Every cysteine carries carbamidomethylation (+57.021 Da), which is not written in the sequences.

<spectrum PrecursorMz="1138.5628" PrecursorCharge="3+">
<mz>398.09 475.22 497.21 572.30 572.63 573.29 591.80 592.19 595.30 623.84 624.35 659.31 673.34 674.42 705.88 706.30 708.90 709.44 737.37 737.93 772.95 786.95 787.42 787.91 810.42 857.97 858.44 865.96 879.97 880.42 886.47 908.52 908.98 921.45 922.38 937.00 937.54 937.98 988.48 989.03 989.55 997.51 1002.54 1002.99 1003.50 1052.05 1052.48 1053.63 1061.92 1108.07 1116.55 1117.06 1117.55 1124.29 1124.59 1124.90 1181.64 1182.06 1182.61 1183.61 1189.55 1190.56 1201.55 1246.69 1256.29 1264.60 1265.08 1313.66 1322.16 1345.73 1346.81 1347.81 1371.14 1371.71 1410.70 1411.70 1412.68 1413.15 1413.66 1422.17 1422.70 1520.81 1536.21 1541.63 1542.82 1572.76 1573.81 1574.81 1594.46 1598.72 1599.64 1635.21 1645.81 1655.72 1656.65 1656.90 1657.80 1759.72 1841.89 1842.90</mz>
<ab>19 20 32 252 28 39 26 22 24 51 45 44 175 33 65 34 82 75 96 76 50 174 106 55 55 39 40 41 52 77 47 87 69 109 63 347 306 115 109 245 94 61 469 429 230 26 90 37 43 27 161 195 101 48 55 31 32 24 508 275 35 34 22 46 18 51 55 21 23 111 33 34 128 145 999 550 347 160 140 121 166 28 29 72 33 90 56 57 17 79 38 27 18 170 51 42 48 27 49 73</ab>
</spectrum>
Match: (carb)-ALSTVSHAIEHGVAGVWGGMPMPAQNVTPEQAK, probability 65%
Ions assigned: y4 (475.22) | b5-H2O (497.21) | y5 (572.30) | y11²⁺ (591.80) | b11²⁺ (595.30) | b12²⁺ (623.84) | y6 (673.34) | y6 iso1 (674.42) | y13²⁺ (705.88) | b14²⁺ (708.90) | b15²⁺ (737.37) | b16²⁺ (786.95) | b8 (810.42) | b17²⁺ (879.97) | y8 (886.47) | b18²⁺ (908.52) | y17²⁺ (921.45) | b19²⁺ (937.00) | y9-NH3 (997.51) | b20²⁺ (1002.54) | b10 (1052.48) | b10 iso1 (1053.63) | b22²⁺ (1116.55) | y23²⁺ (1181.64) | y11 (1182.61) | y11 iso1 (1183.61) | b11 (1189.55) | b12 (1246.69) | b25²⁺ (1264.60) | y12 (1313.66) | b13 (1345.73) | b13 iso1 (1346.81) | b27²⁺ (1371.14) | y13 (1410.70) | y13 iso1 (1411.70) | b28-NH3²⁺ or b28-H2O²⁺ (1413.15) | b28²⁺ (1422.17) | b16 (1572.76) | b16 iso1 (1573.81) | y16 (1655.72) | y16 iso1 (1656.65) | y17 (1841.89)

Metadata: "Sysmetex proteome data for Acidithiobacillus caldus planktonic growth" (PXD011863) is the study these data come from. organism=Acidithiobacillus caldus. Part of a biomining project studying planktonic and mineral-attached (biofilm) cells of acidophilic bacteria during chalcopyrite bioleaching, alone or in combinations and inoculation orders. This dataset holds proteomes of planktonic Acidithiobacillus caldus cells. Recorded for this sample: material: planktonic cells. Digestion protease: trypsin. Spectra were acquired on LTQ Orbitrap Elite. Low-resolution MS/MS; allow 0.5 m/z on fragment masses.